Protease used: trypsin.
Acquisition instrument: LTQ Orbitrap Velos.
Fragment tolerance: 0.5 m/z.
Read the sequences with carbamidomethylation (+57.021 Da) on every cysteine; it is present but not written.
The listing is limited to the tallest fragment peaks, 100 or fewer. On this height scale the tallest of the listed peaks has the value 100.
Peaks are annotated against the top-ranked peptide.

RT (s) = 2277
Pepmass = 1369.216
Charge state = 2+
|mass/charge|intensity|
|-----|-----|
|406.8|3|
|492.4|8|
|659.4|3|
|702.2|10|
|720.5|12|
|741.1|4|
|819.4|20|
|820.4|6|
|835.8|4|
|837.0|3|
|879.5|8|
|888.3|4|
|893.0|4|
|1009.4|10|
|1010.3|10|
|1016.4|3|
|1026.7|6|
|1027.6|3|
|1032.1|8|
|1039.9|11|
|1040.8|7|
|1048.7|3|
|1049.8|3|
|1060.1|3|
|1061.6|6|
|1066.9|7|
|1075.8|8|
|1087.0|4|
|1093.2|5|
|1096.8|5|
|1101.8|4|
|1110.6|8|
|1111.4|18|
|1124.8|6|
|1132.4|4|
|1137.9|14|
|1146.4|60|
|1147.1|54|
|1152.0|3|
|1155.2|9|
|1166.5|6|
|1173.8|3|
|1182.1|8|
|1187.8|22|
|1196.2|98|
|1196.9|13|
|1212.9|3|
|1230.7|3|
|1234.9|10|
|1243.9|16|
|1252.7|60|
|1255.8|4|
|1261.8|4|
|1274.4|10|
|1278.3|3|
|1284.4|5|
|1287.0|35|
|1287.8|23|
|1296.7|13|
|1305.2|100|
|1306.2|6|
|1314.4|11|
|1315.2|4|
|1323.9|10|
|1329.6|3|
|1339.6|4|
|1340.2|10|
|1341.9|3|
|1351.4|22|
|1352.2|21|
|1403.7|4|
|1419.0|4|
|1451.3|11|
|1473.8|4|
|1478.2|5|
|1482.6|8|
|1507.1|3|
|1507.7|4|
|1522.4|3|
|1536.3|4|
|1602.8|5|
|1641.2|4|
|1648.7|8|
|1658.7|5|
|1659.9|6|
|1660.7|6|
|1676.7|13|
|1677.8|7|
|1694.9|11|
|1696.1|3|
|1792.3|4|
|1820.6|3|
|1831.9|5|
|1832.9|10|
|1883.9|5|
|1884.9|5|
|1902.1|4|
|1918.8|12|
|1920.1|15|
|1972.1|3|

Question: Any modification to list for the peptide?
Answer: Yes. What should be reported: cyclisation to pyroglutamate on the N-terminus.

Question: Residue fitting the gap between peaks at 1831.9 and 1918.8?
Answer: With a residue mass of 87.0, serine (S) matches the gap of 86.9.

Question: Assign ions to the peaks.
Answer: y7 = 659.4, y10 = 1061.6, y16 = 1694.9, y17 = 1831.9, y18 = 1918.8, y19^2+ = 1009.4, y23^2+ = 1234.9, b7 = 720.5, b8 = 819.4, b14 = 1482.6, b16 = 1676.7, b19^2+ = 1039.9, b22^2+ = 1146.4, b23^2+ = 1196.2, b24^2+ = 1252.7, b7-18 = 702.2, b9-18 = 888.3, b16-18 = 1658.7, b25-18^2+ or b12 = 1287.0, b8 13C = 820.4, y16 13C = 1696.1

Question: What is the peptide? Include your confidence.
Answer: (pyro)-QGTHITVVSHSRPVGHCLEAAAVLSK
Match confidence: 99%